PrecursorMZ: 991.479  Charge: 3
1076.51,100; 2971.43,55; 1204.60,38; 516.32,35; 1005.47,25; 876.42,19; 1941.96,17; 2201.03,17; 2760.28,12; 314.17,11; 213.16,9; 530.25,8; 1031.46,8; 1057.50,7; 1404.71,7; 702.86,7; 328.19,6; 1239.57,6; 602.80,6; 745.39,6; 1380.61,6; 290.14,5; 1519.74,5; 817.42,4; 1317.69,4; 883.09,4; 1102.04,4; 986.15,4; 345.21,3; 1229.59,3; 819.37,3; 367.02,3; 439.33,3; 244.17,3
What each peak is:
| m/z | ion |
|---|---|
| 213.16 | b2 |
| 290.14 | y2 |
| 328.19 | b3 |
| 516.32 | y4 |
| 530.25 | b5 |
| 602.80 | y10 2+ |
| 702.86 | y12 2+ |
| 745.39 | y6 |
| 819.37 | b16-H2O 2+ |
| 876.42 | y7 |
| 1005.47 | y8 |
| 1031.46 | b10 |
| 1057.50 | y19 2+ |
| 1076.51 | y9 |
| 1204.60 | y10 |
| 1239.57 | b12 |
| 1317.69 | y11 |
| 1404.71 | y12 |
| 1519.74 | y13 |
| 1941.96 | y17 |
| 2201.03 | y20 |
| 2760.28 | y25 |
Proposed sequence: LVDSDNKSGDHATLDSIKAEMNDLIDR (firm)
Mods: none | Theoretical neutral mass: 2971.4193 Da | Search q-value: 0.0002 | Protein: Uncharacterized protein (NVIE_017410, A0A060HKK3) | Taxon: Nitrososphaera viennensis | Residues whose order the peaks leave open: L1-V2, S4-D5, N6-K7, G9-D10, H11-A12, T13-L14, N22-D23, D26-R27

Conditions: Sampled organism(s): Nitrososphaera viennensis EN76. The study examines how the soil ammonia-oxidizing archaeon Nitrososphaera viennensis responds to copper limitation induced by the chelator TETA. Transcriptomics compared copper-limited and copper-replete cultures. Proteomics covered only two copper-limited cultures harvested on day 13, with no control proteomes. Sample details: strain: EN76; material: cells; treatment: copper limitation (TETA chelator); time: 13 days; extract: TRIzol protein extract. enzyme=trypsin. Instrument used: Q Exactive Plus. Fragment m/z values are singly charged equivalents where a charge could be assigned, and as recorded otherwise.